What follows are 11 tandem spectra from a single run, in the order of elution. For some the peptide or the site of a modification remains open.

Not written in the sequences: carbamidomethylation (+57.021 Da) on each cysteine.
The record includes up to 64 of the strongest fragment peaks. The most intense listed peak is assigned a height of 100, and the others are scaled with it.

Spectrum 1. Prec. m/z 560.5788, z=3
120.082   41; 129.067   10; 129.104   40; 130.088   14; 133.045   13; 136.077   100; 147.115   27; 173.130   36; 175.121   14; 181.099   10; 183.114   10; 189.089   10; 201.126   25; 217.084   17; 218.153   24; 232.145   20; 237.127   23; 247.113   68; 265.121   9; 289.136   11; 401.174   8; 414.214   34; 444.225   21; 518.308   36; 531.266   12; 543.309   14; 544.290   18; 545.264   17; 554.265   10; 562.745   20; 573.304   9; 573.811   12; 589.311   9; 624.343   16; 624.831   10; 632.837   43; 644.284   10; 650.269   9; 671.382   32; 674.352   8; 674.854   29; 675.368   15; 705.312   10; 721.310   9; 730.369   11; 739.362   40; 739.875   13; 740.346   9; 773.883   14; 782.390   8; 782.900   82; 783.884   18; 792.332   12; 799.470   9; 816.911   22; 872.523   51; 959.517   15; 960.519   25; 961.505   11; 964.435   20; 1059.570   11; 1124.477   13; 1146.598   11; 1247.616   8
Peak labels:
147.115: y1
589.311: y5
964.435: y9
1124.477: y10
562.745: y10^2+
644.284: y11^2+
129.067: b2
129.104: y1-H2O
130.088: y1-NH3
133.045: immonium C(cam)
136.077: immonium Y
Likeliest peptide: AGYTYCGSCAAHAYK
Confidence: fair, 75%
Neutral mass: 1678.715 Da

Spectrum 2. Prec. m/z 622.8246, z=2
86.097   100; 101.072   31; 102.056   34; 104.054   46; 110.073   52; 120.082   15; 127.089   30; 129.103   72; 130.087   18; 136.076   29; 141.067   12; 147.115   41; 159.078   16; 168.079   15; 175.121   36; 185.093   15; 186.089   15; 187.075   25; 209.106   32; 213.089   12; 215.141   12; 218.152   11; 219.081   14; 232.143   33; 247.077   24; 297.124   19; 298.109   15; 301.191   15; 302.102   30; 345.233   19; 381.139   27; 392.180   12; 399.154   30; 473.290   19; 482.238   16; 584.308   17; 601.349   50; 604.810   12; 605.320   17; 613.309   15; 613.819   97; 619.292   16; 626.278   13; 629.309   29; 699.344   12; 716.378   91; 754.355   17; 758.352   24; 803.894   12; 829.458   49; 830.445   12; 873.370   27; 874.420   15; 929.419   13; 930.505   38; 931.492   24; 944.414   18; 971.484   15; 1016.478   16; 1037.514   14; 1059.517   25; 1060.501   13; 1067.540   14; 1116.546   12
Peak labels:
175.121: y1
232.143: y2
345.233: y3
473.290: y4
601.349: y5
716.378: y6
829.458: y7
930.505: y8
186.089: b2
699.344: y6-NH3
168.079: b2-H2O
297.124: b3-H2O
298.109: b3-NH3
399.154: b4-NH3
626.278: b6-H2O
754.355: b7-H2O
101.072: a1
613.819: precursor-H2O^2+
159.078: int GE-CO
187.075: int GE
215.141: int TL
86.097: immonium L/I
102.056: immonium E
Likeliest peptide: QGETLDQQLGR
Confidence: firm, 99%
Error: +15.2 ppm | Protein's organism: Homo sapiens | Neutral mass: 1243.635 Da | Residues whose order the peaks leave open: Q1-G2

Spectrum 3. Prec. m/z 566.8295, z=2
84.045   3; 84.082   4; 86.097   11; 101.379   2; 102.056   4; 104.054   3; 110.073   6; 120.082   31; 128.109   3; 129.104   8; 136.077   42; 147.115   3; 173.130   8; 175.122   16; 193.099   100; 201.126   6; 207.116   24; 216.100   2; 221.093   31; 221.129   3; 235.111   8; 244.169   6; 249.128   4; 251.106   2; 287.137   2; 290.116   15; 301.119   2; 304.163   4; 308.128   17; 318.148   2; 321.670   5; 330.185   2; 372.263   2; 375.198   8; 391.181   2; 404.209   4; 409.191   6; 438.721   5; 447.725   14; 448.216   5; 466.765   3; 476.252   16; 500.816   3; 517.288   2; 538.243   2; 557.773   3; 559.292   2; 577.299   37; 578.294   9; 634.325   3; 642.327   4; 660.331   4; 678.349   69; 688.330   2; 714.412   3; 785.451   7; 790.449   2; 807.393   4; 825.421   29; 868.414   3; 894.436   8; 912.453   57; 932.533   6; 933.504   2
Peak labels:
147.115: y1
244.169: y2
372.263: y3
714.412: y6
785.451: y7
932.533: y8
466.765: y8^2+
517.288: y9^2+
201.126: b2
129.104: y1-H2O
330.185: b3-H2O
173.130: a2
84.082: immonium K-NH3
86.097: immonium L/I
120.082: immonium F
Likeliest peptide: VTFANDLKPK
Confidence: good, 85%
Error: +13.8 ppm | Protein's organism: Homo sapiens | Neutral mass: 1131.644 Da | Residues whose order the peaks leave open: N5-L7

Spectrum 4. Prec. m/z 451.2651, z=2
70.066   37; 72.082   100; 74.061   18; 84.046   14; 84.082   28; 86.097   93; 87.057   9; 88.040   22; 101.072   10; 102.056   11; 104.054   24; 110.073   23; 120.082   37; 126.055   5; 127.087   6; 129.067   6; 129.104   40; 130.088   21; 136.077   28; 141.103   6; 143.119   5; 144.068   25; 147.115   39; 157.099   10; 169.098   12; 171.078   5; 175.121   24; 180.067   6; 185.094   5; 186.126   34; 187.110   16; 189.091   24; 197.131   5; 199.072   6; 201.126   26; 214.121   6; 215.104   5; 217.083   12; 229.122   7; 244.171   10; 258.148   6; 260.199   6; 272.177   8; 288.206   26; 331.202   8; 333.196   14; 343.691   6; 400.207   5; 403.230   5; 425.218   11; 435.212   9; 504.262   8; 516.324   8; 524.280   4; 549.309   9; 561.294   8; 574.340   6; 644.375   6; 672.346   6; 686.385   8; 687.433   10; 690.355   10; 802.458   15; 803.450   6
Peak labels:
175.121: y1
288.206: y2
403.230: y3
516.324: y4
644.375: y5
802.458: y7
157.099: b2
258.148: b3
129.104: a2
72.082: immonium V
74.061: immonium T
84.046: immonium Q-NH3
86.097: immonium L/I
88.040: immonium D
101.072: immonium Q
Likeliest peptide: VGTQIDLR
Confidence: good, 90%
Error: +14.1 ppm | Protein's organism: Homo sapiens | Neutral mass: 900.516 Da | Residues whose order the peaks leave open: none

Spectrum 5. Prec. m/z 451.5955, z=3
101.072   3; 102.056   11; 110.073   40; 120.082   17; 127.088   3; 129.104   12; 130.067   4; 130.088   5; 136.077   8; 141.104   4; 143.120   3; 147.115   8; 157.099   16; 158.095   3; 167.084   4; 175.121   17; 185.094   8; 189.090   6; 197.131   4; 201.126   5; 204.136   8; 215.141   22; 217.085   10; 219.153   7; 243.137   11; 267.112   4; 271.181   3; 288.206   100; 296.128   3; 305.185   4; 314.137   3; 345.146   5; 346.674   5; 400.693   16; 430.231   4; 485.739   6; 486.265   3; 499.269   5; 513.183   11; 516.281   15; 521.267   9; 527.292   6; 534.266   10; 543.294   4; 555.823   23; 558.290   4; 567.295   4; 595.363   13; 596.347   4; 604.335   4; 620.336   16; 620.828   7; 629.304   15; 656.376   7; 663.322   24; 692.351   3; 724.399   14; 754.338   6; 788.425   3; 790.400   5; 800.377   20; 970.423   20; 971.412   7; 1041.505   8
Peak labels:
147.115: y1
204.136: y2
305.185: y3
516.281: y5
555.823: y10^2+
620.336: y11^2+
243.137: b2
129.104: y1-H2O
130.088: y1-NH3
215.141: a2
102.056: immonium E
Likeliest peptide: LELLRPDPNTGK
Confidence: firm, 99%
Error: +13.8 ppm | Protein's organism: Homo sapiens | Neutral mass: 1351.765 Da | Residues whose order the peaks leave open: L3-D7, P8-N9

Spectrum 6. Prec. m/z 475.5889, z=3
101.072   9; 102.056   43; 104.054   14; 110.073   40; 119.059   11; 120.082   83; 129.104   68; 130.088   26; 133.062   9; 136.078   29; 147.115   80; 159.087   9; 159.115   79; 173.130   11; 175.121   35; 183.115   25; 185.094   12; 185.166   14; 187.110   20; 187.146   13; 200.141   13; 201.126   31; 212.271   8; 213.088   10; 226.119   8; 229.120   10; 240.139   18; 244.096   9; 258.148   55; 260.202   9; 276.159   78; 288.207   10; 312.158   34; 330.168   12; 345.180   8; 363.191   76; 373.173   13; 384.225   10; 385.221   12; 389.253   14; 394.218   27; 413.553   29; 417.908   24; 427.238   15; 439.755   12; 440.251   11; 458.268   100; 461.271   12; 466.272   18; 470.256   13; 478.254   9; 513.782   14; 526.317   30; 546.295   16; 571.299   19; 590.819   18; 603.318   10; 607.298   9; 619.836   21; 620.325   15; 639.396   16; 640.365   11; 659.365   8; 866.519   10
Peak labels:
175.121: y1
288.207: y2
389.253: y3
526.317: y4
639.396: y5
866.519: y7
513.782: y8^2+
571.299: y9^2+
619.836: y10^2+
413.553: y10^3+
187.110: b2
159.115: a2
110.073: immonium H
Likeliest peptide: SVPDCNLLHTLR
Confidence: firm, 99%
Error: +14.5 ppm | Protein's organism: Homo sapiens | Neutral mass: 1423.745 Da | Residues whose order the peaks leave open: S1-V2, N6-L7

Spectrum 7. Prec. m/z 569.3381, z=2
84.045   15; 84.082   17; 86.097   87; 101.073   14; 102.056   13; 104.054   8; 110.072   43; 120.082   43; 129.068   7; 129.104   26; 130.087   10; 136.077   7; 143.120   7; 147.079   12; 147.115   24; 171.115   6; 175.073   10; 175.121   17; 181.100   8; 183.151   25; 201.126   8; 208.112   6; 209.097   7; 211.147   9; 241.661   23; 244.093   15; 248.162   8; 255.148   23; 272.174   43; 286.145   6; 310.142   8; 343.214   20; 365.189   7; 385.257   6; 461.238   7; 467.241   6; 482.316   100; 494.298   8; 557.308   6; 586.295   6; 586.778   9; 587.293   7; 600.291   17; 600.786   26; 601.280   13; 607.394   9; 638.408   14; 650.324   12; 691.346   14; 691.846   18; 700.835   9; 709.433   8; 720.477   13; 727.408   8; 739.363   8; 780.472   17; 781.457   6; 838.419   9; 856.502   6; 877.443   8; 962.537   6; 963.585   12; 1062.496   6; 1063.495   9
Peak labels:
147.115: y1
248.162: y2
494.298: y4
607.394: y5
720.477: y6
963.585: y9
175.073: b2
129.104: y1-H2O
130.087: y1-NH3
147.079: a2
84.082: immonium K-NH3
86.097: immonium L/I
120.082: immonium F
Likeliest peptide: SSGSVLLFVTK
Confidence: fair, 70%
Neutral mass: 1136.662 Da

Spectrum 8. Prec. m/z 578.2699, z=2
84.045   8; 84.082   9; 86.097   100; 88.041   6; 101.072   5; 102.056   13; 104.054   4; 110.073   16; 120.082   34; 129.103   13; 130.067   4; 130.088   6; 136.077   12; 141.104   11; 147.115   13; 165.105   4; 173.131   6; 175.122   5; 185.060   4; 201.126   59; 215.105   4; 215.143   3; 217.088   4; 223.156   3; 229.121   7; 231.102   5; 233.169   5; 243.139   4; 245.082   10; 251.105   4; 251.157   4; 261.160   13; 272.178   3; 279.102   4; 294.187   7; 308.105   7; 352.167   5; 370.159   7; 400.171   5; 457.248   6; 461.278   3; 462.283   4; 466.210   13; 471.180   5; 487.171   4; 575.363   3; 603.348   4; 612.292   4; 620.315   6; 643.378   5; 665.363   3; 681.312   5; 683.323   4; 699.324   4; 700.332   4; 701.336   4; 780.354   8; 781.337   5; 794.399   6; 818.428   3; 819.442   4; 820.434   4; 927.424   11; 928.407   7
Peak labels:
147.115: y1
294.187: y2
457.248: y3
620.315: y4
780.354: y5
927.424: y6
229.121: b2
129.103: y1-H2O
130.088: y1-NH3
88.041: a1
201.126: a2
487.171: int CYY
84.082: immonium K-NH3
86.097: immonium L/I
120.082: immonium F
136.077: immonium Y
Likeliest peptide: DIFCYYFK
Confidence: good, 95%
Error: +12.6 ppm | Protein's organism: Homo sapiens | Neutral mass: 1154.525 Da | Residues whose order the peaks leave open: D1-I2

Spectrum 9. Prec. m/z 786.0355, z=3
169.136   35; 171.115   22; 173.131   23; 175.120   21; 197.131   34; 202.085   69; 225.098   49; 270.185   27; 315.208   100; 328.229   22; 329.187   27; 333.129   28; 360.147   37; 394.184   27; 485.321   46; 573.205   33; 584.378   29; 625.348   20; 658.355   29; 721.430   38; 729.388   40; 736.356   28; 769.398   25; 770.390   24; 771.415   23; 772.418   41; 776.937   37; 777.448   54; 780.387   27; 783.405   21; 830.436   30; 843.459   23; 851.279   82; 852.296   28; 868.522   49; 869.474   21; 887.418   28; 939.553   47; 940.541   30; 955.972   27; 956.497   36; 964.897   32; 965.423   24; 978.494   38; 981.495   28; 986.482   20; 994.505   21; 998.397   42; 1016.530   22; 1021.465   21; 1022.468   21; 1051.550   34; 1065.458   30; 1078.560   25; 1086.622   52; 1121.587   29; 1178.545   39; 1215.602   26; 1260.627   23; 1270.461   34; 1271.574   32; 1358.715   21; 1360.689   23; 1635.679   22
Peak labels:
315.208: y3
584.378: y6
721.430: y7
939.553: y9
1086.622: y10
1358.715: y13
986.482: y18^2+
225.098: b2
851.279: b7
1270.461: b11
964.897: b17^2+
1178.545: precursor^2+
Likeliest peptide: HSCGMYDFSGQFAFHVGLPAK
Confidence: firm, 99%
Error: +11.9 ppm | Neutral mass: 2355.085 Da | Residues whose order the peaks leave open: H1-S2, G4-D7, S9-Q11, A13-F14, V16-G17, P19-K21

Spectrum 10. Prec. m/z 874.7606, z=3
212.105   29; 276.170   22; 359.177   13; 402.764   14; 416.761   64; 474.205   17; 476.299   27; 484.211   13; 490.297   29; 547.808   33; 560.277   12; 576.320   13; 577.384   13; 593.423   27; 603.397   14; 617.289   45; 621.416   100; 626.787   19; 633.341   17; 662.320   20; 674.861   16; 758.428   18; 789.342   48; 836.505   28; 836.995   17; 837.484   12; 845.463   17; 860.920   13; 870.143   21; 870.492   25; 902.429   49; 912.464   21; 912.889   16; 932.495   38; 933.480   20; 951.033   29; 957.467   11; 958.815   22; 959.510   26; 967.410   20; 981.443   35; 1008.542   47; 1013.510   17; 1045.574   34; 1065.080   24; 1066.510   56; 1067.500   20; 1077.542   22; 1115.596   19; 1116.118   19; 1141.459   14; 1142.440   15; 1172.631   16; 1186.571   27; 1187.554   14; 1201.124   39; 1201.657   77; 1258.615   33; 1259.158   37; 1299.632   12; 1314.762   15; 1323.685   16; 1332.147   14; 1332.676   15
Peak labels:
560.277: y4
617.289: y5
789.342: y7
902.429: y8
1186.571: y11
1299.632: y12
967.410: b8
484.211: b8^2+
626.787: b10^2+
860.920: b15^2+
Likeliest peptide: HQNVCEQAVWALGNIIGDGPQCR
Confidence: good, 90%
Error: +14.2 ppm | Neutral mass: 2621.260 Da | Residues whose order the peaks leave open: H1-A8, V9-W10, G13-I15, G17-D18, P20-R23

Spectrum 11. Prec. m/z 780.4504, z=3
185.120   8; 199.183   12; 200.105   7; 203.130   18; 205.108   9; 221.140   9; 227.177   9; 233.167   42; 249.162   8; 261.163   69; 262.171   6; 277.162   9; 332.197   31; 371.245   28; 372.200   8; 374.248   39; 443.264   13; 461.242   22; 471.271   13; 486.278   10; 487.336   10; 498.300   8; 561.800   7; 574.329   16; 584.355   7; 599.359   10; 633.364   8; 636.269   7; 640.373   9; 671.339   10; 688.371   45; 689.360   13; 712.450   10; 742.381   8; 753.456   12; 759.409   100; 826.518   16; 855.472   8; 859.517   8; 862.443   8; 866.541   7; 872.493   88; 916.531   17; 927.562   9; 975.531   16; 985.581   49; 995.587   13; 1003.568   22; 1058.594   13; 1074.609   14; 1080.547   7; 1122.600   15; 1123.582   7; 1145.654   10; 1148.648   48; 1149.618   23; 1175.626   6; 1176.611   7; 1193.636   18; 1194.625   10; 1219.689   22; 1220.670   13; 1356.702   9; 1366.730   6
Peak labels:
371.245: y3
486.278: y4
599.359: y5
712.450: y6
859.517: y7
916.531: y8
1003.568: y9
1074.609: y10
1145.654: y11
640.373: b7
753.456: b8
866.541: b9
995.587: b10
Likeliest peptide: SPGTALILLEAQAASGFLLDPVR
Confidence: good, 90%
Error: +17.0 ppm | Protein's organism: Homo sapiens | Neutral mass: 2338.329 Da | Residues whose order the peaks leave open: S1-I7, A11-Q12, P21-R23

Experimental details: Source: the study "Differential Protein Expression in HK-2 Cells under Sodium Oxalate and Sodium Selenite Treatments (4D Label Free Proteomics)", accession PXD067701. Derived from Homo sapiens. Conditions of this sample: strain: HK-2; material: cells. Digestion of the proteins employed trypsin. Fragment spectra were generated by HCD and measured on Q Exactive.